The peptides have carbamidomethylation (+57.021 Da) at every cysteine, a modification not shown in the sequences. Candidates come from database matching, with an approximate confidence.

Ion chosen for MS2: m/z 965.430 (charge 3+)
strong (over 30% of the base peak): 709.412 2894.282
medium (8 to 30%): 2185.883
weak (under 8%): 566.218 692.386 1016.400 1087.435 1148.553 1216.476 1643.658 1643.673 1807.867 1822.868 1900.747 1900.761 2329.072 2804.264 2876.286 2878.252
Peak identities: 566.218 y4 | 1016.400 y8 | 1087.435 y9 +A | 1216.476 y10 +E | 1643.658 y14 | 1900.747 y16 +PC | 2185.883 y19 +PTS | 709.412 b6 | 1807.867 b16 | 2329.072 b21 | 692.386 b6-NH3 | 2894.282 prec
Top hit: RRPAIDPTSPCPCGLEASYAECCAR, 0.90
Modified residues: only the fixed ones
Formula: C117H188N38O40S4
Theoretical neutral mass: 2893.2728 Da
Intensity explained: 92%
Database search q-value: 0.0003
From protein: UPF0225 protein SRIMR7_00990 (SRIMR7_00990, A0ABY3YS08)
Protein positions: 8-32
Taxon: Streptomyces rimosus
Observed mass: 2893.268 Da
Order taken from the database: R1-D6, P7-S9, P10-C11, P12-L15, S18-E21, C22-R25

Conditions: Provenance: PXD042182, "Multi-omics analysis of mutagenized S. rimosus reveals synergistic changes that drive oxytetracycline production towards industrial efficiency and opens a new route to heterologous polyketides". Source species: Streptomyces rimosus subsp. rimosus. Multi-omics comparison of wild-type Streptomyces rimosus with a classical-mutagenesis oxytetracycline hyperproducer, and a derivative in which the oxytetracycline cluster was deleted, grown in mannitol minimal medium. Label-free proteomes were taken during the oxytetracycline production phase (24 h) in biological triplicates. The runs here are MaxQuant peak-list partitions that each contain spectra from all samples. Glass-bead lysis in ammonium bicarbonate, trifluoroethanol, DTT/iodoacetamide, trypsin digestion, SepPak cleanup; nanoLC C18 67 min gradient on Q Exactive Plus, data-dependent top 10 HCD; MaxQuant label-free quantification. Recorded for this sample: material: cells. Protease: trypsin. The peak lists were processed by MaxQuant, which moves fragments of known charge to their 1+ m/z.